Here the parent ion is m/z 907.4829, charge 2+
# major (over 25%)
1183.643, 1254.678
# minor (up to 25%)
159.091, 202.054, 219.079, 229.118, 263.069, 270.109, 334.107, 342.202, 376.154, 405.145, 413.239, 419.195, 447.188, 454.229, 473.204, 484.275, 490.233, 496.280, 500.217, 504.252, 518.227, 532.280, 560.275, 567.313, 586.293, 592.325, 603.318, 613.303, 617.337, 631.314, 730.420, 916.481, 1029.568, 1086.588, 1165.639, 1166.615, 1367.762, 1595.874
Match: AM[Oxidation]DLLAPGIGEIIGGSQR
Certainty: 0.90
Also possible: none close
Mods: oxidation on M2
Error: +6.0 ppm
Intensity explained: 90%
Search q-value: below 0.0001
Organism: Bdellovibrio bacteriovorus
Precursor neutral mass: 1812.951 Da
Fragment annotation: y12 1183.643; y13 1254.678; b3 334.107; y9 916.481; y14 1367.762; b4 447.188; b6-CH4SO 567.313; a4 419.195; y5 504.252; b6 631.314; b5 560.275; y11 1086.588; b2 219.079; y12++ 592.325; internal M[Oxidation]D 263.069; a5 532.280; internal M[Oxidation]DL 376.154; y6 617.337; internal DLLA 413.239; y12-NH3 1166.615; internal PGIGE 454.229; y7 730.420; b5-CH4SO 496.280; a6 603.318; internal DLL 342.202; b6-H2O 613.303; y12-H2O 1165.639; y16 1595.874; b3-CH4SO 270.109; y10 1029.568; internal DL 229.118

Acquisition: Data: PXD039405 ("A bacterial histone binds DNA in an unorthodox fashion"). Protease for the digest: trypsin. Tandem mass spectra were obtained by HCD.